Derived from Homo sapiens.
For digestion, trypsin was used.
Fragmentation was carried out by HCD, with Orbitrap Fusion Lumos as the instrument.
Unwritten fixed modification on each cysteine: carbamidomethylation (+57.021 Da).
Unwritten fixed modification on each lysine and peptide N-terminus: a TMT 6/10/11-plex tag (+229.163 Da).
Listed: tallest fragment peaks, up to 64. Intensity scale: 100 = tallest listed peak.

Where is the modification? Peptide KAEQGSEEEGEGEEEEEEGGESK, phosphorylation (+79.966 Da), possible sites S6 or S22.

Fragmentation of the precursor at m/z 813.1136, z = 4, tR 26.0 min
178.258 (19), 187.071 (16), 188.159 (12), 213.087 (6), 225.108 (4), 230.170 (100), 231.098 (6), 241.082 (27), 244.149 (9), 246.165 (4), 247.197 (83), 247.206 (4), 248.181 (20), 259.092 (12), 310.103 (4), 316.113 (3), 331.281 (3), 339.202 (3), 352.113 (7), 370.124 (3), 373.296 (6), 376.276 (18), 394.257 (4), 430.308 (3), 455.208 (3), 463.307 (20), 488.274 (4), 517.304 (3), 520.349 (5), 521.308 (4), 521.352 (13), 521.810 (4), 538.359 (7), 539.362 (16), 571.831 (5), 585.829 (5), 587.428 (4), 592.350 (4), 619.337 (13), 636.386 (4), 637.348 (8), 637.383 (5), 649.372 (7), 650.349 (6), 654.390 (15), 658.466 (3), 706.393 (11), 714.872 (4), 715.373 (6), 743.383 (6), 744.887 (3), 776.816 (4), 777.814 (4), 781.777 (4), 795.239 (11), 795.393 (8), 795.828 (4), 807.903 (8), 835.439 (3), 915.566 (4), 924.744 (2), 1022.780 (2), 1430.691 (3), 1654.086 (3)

Looking at y_2 at 463.307, y_4 at 649.372 and y_5 at 706.393, the match is with S6, not with S22. The peptide is KAEQGS[+79.9663]EEEGEGEEEEEEGGESK, with the modification on S6.

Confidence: 99%
Fragment matches: y_1 = 376.276, y_2 = 463.307, y_3 = 592.350, y_4 = 649.372, y_5 = 706.393, y_6 = 835.439, b_1 = 587.428, b_2 = 658.466, b_3 2+ = 394.257, b_4 = 915.566, b_6-H3PO4 2+ = 521.308, b_7-H3PO4 2+ = 585.829, b_8-H3PO4 2+ = 650.349, b_9-H3PO4 2+ = 714.872, b_10-H3PO4 2+ = 743.383, b_11-H3PO4 2+ = 807.903, intact tag = 230.170, b_6-H3PO4 2+ iso1 = 521.810, b_9-H3PO4 2+ iso1 = 715.373